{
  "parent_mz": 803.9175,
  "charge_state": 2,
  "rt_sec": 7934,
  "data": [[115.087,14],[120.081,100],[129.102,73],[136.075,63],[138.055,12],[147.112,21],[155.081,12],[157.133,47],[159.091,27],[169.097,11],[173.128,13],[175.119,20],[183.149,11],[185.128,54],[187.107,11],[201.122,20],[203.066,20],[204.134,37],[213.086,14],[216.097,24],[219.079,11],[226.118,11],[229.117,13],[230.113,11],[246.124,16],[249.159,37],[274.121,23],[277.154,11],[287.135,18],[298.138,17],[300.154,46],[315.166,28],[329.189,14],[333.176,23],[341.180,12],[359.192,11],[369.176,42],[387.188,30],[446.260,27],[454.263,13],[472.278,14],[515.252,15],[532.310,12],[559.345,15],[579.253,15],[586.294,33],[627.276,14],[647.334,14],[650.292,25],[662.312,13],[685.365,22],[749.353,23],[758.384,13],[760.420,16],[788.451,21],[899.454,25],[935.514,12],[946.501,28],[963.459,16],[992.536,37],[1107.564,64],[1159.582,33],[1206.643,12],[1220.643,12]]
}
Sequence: LADSIDGFTQLLEGK - 99%
Chemical formula: C71H115N17O25 | Calculated mass: 1605.8250 Da | Bond coverage: 12 of 14 | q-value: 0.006 | Measured neutral mass: 1605.820 Da | Peptide ends: one end was not made by the enzyme | Stretches of unproven order: L1-A2, T9-Q10
Marked peaks: y1 = 147.112, y2 = 204.134, y3 = 333.176, y4 = 446.260, y5 = 559.345, y7 = 788.451, y8 = 935.514, y9 = 992.536, y10 = 1107.564, y11 = 1220.643, b2 = 185.128, b3 = 300.154, b4 = 387.188, y1-H2O = 129.102, y2-NH3 = 187.107, y3-H2O = 315.166, b4-H2O = 369.176, a2 = 157.133, a4 = 359.192, int SI-CO = 173.128, int SI = 201.122, int DS = 203.066, int ID = 229.117, int TQ = 230.113, immonium F = 120.081

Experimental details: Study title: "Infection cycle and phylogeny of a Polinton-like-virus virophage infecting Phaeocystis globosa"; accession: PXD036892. Recorded for this sample: method: Q Exactive HF. Digestion enzyme: trypsin. Fragment ions were generated by HCD.